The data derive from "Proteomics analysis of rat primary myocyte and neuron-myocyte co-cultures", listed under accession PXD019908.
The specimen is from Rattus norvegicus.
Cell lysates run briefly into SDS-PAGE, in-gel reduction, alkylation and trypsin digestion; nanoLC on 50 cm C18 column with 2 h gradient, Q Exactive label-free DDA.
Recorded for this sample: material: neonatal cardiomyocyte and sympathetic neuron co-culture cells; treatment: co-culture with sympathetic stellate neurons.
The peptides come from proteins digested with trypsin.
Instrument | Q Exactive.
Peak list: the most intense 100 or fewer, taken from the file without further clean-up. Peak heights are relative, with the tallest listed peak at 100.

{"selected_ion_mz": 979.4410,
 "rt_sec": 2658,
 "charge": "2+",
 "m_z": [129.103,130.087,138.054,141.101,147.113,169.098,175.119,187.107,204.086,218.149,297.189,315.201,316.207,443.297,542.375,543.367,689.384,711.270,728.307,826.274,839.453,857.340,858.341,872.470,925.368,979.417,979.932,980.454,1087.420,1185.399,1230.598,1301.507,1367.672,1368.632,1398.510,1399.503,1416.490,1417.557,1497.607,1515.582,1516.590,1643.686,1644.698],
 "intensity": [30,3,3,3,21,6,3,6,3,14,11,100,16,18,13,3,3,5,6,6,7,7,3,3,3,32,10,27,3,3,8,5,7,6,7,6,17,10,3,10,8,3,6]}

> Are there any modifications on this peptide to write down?
Negative.

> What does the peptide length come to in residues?
17 amino acid residues.

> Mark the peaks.
147.113 [y1+ +K], 218.149 [y2+ +A], 315.201 [y3+ +P], 443.297 [y4+ +K], 542.375 [y5+ +V], 1230.598 [y11+], 1367.672 [y12+ +H], 728.307 [b6+], 857.340 [b7+ +E], 1087.420 [b9+ +DD], 1301.507 [b11+ +DV], 1515.582 [b13+ +DV], 1643.686 [b14+ +K], 129.103 [y1-H2O+], 130.087 [y1-NH3+], 711.270 [b6-NH3+], 1185.399 [b10-NH3+], 1398.510 [b12-H2O+], 1497.607 [b13-H2O+], 141.101 [internal PA-CO], 169.098 [internal PA], 316.207 [y3+ M+1], 858.341 [b7+ M+1], 1399.503 [b12-H2O+ M+1], 1516.590 [b13+ M+1], 1644.698 [b14+ M+1]

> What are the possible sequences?
#1 EAENFHEDDDVDVKPAK - 0.99

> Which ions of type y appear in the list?
y1, y2, y3, y4, y5, y11 and y12.

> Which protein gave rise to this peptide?
Nexilin (Nexn, Q9Z2J4), residues 465 to 481 (shared; other genes: 1).